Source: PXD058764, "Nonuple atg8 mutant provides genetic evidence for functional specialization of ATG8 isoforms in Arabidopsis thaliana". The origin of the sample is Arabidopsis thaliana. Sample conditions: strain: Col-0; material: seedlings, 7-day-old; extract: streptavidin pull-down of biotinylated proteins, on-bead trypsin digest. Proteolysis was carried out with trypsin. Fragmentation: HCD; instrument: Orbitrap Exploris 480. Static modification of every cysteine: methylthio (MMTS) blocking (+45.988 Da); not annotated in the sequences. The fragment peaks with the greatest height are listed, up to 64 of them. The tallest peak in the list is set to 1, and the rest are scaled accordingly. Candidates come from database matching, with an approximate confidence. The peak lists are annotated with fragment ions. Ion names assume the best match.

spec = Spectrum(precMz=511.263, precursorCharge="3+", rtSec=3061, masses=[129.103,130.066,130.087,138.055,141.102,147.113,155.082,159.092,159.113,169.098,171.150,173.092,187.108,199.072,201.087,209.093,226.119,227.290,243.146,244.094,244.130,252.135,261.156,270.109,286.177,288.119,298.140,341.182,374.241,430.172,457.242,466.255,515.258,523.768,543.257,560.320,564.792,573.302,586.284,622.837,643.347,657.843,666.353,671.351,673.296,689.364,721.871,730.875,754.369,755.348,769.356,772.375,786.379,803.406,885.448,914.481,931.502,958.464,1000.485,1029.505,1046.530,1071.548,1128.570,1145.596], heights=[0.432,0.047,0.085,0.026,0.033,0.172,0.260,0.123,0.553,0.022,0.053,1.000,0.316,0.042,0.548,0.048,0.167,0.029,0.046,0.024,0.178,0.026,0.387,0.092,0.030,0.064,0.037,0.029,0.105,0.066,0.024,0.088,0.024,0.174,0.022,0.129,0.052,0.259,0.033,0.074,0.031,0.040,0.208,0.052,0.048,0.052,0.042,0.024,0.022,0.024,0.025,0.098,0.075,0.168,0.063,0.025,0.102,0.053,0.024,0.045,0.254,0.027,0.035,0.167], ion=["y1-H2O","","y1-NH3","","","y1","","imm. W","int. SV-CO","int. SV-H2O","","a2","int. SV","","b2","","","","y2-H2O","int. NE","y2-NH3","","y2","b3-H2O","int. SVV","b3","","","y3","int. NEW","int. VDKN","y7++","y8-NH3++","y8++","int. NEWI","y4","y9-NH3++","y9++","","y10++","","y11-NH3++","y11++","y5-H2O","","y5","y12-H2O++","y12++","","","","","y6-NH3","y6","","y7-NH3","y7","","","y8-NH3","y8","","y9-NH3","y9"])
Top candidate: AESVVDKNEWINK 0.99
PTMs: none; Monoisotopic mass: 1530.7678 Da; Backbone bonds with an ion: 12 of 12; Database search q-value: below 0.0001